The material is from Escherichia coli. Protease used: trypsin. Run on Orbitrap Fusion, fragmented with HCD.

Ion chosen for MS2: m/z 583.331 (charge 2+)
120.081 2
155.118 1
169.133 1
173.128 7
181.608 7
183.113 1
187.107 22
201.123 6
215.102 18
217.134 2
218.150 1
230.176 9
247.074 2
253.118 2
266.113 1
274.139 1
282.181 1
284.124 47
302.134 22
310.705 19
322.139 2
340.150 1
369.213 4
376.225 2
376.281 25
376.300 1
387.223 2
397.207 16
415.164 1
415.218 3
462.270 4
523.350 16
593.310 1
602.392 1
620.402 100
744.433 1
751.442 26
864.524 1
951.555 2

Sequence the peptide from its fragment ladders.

Precursor record: m/z 583.331 | charge 2+ | neutral mass 1164.647 Da.

Start at 19.018 (water plus a proton) and follow the y series from the C-terminus:
y1 376.281: +357.263 = K(+229.16)
y2 523.350: +147.069 = F
y3 620.402: +97.052 = P
y4 751.442: +131.040 = M
y5 864.524: +113.082 = L/I
y6 951.555: +87.031 = S
Taking the last y ion from MH+ leaves 214.10 = a gap that may be D + V (this step gives no order)

b series, read from the N-terminus, starting from a proton (1.007):
b2 215.102: +214.095 = a gap that may be D + V (this step gives no order)
b3 302.134: +87.032 = S
b4 415.218: +113.084 = L/I

So far the sequence reads (214.095 Da)SLMPFK(+229.16), with masses in place of the unread parts. Mass does not tell L from I, so L stands for either.

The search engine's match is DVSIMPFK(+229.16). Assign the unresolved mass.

Gap 214.095 -> DV (214.095)
Calculated mass 1164.642 Da; observed 1164.647 Da.

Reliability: very high, 99%
Interpreted peaks:
120.08 → imm. F
173.13 → int SI-CO
183.11 → int SI-H2O
187.11 → a2
201.12 → int SI
215.10 → b2
274.14 → a3
284.12 → b3-H2O
302.13 → b3
376.23 → y4^2+
376.28 → y1
387.22 → a4
397.21 → b4-H2O
415.22 → b4
523.35 → y2
602.39 → y3-H2O
620.40 → y3
751.44 → y4
864.52 → y5
951.56 → y6